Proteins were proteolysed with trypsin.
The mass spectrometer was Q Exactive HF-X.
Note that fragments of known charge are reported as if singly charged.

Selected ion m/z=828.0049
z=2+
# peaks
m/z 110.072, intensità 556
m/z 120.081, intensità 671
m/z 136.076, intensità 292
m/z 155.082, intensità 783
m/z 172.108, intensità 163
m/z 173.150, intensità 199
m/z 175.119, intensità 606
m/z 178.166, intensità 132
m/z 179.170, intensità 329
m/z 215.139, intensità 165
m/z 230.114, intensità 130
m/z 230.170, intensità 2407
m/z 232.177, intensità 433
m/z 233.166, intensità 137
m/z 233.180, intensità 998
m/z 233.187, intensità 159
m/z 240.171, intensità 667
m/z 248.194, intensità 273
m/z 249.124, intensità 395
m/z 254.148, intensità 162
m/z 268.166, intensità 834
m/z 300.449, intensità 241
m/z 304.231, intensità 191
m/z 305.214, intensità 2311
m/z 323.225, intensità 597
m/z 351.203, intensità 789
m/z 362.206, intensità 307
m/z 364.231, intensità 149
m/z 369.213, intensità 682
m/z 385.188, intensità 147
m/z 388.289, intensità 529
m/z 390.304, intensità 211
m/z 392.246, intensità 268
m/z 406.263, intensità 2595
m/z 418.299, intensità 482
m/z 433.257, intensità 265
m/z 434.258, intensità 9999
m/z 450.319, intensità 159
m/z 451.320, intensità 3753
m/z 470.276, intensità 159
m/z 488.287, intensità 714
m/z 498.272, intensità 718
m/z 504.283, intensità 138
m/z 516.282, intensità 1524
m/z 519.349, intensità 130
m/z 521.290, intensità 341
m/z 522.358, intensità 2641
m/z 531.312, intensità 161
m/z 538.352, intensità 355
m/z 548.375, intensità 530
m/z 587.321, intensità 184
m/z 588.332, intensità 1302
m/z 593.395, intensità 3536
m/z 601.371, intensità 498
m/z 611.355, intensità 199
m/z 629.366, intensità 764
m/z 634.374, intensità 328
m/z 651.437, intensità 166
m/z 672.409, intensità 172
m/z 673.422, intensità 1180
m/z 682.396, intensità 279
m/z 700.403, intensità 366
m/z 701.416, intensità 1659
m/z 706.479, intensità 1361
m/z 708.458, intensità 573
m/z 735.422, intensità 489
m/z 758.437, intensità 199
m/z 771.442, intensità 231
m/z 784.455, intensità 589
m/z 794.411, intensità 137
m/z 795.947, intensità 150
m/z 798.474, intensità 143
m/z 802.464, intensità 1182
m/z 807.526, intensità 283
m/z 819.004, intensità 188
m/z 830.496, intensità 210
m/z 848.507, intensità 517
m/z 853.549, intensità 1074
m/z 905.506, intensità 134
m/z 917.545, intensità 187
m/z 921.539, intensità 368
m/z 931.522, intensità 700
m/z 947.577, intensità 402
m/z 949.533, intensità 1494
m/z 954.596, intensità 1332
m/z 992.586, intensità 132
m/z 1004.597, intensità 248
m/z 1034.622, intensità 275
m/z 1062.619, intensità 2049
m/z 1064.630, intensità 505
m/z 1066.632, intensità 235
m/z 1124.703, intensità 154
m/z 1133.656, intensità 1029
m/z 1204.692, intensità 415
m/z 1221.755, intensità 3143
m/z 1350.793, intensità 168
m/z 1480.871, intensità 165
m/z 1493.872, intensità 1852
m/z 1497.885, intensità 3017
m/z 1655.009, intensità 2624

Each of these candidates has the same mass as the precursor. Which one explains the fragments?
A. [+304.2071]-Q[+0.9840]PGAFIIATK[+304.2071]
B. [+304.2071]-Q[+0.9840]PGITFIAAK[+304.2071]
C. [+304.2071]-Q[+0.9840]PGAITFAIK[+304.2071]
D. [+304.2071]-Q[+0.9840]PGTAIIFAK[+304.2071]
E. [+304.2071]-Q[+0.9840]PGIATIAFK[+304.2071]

Answer: B, [+304.2071]-Q[+0.9840]PGITFIAAK[+304.2071]. b and y ions with a match: 7 for A, 17 for B, 7 for C, 9 for D and 9 for E.

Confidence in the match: almost certain
Annotation: b1 434.258, y1 451.320, y3 593.395, y9 1221.755, y2 522.358, precursor 1655.009, a1 406.263, intact tag 305.214, b7 1062.619, b4 701.416, int(PGITF) 516.282, b6 949.533, y4 706.479, y6 954.596, b3 588.332, b5 802.464, a4 673.422, y5 853.549, b8 1133.656, int(PGI) 268.166, int(PG) 155.082, int(PGITFI) 629.366, b6-H2O 931.522, int(PGIT) 369.213, immonium F 120.081, b5-H2O 784.455, b9 1204.692, int(TF) 249.124, a6 921.539, int(ITF) 362.206, a7 1034.622, precursor-H2O^2 819.004, int(IT) 215.139, b2 531.312, y8 1124.703